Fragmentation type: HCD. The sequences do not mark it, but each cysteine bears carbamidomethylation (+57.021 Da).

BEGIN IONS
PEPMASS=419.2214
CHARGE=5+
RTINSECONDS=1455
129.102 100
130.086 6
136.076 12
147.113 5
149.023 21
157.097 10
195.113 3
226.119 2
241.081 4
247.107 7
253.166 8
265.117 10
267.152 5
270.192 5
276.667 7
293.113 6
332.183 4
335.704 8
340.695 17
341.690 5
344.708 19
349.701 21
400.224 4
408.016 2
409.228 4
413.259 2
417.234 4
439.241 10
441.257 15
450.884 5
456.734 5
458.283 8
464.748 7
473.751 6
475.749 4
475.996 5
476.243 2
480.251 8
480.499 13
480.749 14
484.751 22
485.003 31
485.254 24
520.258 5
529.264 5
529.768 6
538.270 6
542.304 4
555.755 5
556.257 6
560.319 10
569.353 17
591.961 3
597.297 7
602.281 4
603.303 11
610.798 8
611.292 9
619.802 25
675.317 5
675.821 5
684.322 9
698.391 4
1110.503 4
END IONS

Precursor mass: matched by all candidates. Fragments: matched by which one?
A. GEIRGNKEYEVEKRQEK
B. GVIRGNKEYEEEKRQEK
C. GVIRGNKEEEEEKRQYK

(B)
Per candidate, the matched b and y ions number 4 for A, 9 for B and 4 for C.

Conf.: 0.99
Marked peaks:
147.113	y1+
560.319	y4+
344.708	y5++
409.228	y6++
473.751	y7++
538.270	y8++
619.802	y9++
684.322	y10++
157.097	b2+
130.086	y1-NH3+
542.304	y4-H2O+
335.704	y5-H2O++
400.224	y6-H2O++
464.748	y7-H2O++
529.264	y8-H2O++
610.798	y9-H2O++
611.292	y9-NH3++
675.317	y10-H2O++
675.821	y10-NH3++
129.102	a2+
265.117	EY-CO internal
270.192	IR internal
293.113	EY internal
413.259	KRQ internal
441.257	IRGN internal
136.076	immonium Y
529.768	y8-H2O++ M+1